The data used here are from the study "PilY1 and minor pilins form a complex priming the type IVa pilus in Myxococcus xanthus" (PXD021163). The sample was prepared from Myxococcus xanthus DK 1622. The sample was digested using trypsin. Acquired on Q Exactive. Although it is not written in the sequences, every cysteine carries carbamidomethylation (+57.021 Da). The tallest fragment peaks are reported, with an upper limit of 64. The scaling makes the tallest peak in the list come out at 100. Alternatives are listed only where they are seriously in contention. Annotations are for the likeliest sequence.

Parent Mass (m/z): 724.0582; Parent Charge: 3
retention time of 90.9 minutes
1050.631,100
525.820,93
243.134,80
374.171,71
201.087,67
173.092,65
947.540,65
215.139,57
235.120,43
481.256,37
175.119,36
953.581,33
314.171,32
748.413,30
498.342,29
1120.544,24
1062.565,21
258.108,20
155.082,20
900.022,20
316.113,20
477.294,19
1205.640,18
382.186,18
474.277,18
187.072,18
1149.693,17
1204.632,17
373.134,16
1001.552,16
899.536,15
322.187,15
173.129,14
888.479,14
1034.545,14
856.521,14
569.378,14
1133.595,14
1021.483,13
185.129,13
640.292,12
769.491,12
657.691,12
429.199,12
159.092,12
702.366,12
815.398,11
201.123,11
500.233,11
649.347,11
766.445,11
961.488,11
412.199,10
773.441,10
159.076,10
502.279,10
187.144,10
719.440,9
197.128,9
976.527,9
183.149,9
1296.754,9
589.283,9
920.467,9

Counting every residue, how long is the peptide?
Residue count: 21.

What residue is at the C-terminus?
Arginine, written R.

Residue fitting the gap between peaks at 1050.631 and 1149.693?
The spacing of 99.062 matches valine (V), whose residue mass is 99.068.

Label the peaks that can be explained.
175.119 y1, 498.342 y4, 569.378 y5, 769.491 y7, 856.521 y8, 953.581 y9, 477.294 y9++, 1050.631 y10, 525.820 y10++, 1149.693 y11, 1296.754 y12, 899.536 y17++, 201.087 b2, 258.108 b3, 373.134 b4, 640.292 b7, 1021.483 b10, 1120.544 b11, 976.527 y19-H2O++, 173.092 a2, 155.082 int(PG), 159.076 int(EG-CO), 173.129 int(SL-CO), 185.129 int(LA), 187.072 int(EG), 197.128 int(VP), 201.123 int(SL), 235.120 int(PH), 382.186 int(PHF), 481.256 int(PHFV), 502.279 int(PGIPH), 649.347 int(PGIPHF)

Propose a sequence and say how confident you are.
AEGDPGIPHFVPPSSLAPLIR [99%]

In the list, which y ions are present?
y1, y4, y5, y7, y8, y9, y10, y11, y12 and y17.